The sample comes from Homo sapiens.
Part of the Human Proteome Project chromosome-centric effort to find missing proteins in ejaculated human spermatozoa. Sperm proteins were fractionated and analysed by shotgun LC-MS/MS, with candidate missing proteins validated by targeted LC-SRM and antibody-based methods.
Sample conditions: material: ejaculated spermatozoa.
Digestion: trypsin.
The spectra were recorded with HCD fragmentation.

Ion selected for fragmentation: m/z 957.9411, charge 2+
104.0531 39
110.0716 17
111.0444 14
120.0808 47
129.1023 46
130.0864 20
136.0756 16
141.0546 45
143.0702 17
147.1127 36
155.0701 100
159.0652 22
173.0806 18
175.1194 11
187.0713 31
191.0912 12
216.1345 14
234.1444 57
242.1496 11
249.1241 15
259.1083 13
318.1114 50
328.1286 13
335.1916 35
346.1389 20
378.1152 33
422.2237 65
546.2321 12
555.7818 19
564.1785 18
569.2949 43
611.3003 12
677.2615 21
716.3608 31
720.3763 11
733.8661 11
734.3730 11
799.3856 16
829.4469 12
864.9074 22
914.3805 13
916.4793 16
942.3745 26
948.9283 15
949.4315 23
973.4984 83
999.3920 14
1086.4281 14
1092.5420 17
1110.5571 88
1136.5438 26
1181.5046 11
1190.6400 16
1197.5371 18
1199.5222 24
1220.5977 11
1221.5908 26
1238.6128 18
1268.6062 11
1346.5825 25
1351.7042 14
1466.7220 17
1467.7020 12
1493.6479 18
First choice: GEMMDLQHGSLFFSTSK
Est. probability: 99%
Other possibilities: none
PTMs: none
Monoisotopic mass: 1913.8652 Da
Mass error: +1.3 ppm
Species: Homo sapiens
Observed mass: 1913.868 Da
Order not fixed by the main ion series: G1-E2
Fragment matches: 1110.5571 y10, 973.4984 y9, 422.2237 y4, 234.1444 y2, 318.1114 b3, 120.0808 immonium F, 129.1023 y1-H2O, 569.2949 y5, 104.0531 immonium M, 147.1127 y1, 335.1916 y3, 378.1152 MMD internal, 187.0713 b2, 716.3608 y6, 1221.5908 y11-NH3, 942.3745 b8, 1346.5825 b12, 1199.5222 b11, 949.4315 p-NH3 2+, 864.9074 y15 2+, 677.2615 b6, 130.0864 y1-NH3, 555.7818 y10 2+, 1238.6128 y11, 1493.6479 b13, 564.1785 b5, 1092.5420 y10-H2O, 1466.7220 y13, 110.0716 immonium H, 916.4793 y8, 799.3856 y14 2+, 948.9283 p-H2O 2+, 216.1345 y2-H2O, 1351.7042 y12, 999.3920 b9, 1086.4281 b10, 914.3805 a8, 611.3003 y11-NH3 2+, 829.4469 y7, 1220.5977 y11-H2O, 242.1496 LQ internal, 733.8661 y13 2+, 734.3730 y13 2+ isotope, 1181.5046 b11-H2O